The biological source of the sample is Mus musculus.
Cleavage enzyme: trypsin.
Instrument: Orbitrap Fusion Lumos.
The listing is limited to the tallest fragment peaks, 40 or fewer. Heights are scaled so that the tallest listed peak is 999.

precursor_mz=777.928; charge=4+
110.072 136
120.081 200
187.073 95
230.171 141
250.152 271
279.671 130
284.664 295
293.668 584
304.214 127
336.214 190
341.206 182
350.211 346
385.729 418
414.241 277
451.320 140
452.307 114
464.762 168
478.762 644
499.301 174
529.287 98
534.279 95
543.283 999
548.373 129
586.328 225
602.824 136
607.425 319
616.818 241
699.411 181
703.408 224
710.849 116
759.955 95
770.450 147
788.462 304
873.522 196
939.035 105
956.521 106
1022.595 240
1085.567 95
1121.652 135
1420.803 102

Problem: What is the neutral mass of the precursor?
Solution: The calculation (m/z − 1.00728) × 4 returns 3107.683 Da.

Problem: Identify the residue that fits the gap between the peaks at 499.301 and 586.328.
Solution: Taking the difference yields 87.027, in agreement with serine (S), residue mass 87.032.

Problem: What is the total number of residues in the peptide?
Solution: A total of 25 residues.

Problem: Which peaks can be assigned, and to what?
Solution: {"607.425": "y2 +K[+304.2071]R", "304.214": "y2^2+", "1022.595": "y7", "1121.652": "y8 +V", "703.408": "y11^2+ +GNL", "759.955": "y12^2+ +L", "788.462": "y13^2+ +G", "873.522": "y15^2+ +GL", "939.035": "y16^2+ +M", "499.301": "b2 +[+304.2071]-GH", "250.152": "b2^2+", "586.328": "b3 +S", "293.668": "b3^2+", "699.411": "b4 +L", "350.211": "b4^2+", "770.450": "b5 +A", "385.729": "b5^2+", "414.241": "b6^2+ +G", "956.521": "b7 +E", "478.762": "b7^2+", "1085.567": "b8 +E", "543.283": "b8^2+", "616.818": "b9^2+ +F", "710.849": "b11^2+ +MG", "284.664": "b3-H2O^2+", "341.206": "b4-H2O^2+", "534.279": "b8-H2O^2+", "187.073": "internal GE", "110.072": "H immonium", "120.081": "F immonium"}

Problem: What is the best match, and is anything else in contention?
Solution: [+304.2071]-GHSLAGEEFMGLGLGNLVSGGVDK[+304.2071]R 0.99